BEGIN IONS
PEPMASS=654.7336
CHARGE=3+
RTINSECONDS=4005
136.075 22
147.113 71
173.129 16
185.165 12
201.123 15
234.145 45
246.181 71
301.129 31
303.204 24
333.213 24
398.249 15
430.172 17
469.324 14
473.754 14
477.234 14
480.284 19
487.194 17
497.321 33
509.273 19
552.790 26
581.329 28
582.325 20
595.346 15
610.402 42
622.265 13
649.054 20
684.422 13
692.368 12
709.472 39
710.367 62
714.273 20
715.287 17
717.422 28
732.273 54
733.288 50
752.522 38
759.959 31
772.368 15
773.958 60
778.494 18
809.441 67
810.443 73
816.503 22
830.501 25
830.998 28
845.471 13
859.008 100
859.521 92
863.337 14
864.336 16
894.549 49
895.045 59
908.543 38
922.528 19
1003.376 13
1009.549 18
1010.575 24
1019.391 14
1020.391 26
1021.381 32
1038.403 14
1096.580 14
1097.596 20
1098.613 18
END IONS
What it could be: {"RVLPEVTPNRLASIIGVK": 0.90}
Modified residues: none
Molecular formula: C88H156N26O24
Explained intensity: 30%
Backbone bonds with an ion: 6 of 17
Protein: E3 ubiquitin-protein ligase MYCBP2 (Mycbp2, Q7TPH6)
Observed mass: 1961.179 Da
Annotation: y1 (147.113); y2 (246.181); y3 (303.204); y13^2+ (684.422); b13^2+ (717.422); b14^2+ (773.958); b15^2+ (830.501); b16^2+ (859.008); b17^2+ (908.543); y17-H2O^2+ (894.549); precursor-NH3^3+ (649.054); b15^2+ iso1 (830.998); y17-H2O^2+ iso1 (895.045)
Likely interfering peptide: YHESSQMSSLVETFVSK/3 at m/z 653.64, with y2 (234.145); b2 (301.129); y3 (333.213); b3 (430.172); y4 (480.284); y5 (581.329); y6 (710.367); y7 (809.441); b7 (863.337); y8 (922.528)

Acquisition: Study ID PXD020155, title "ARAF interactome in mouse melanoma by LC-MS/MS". Species sampled: Mus musculus. Digestion was done with trypsin. Acquisition: HCD on Q Exactive HF-X.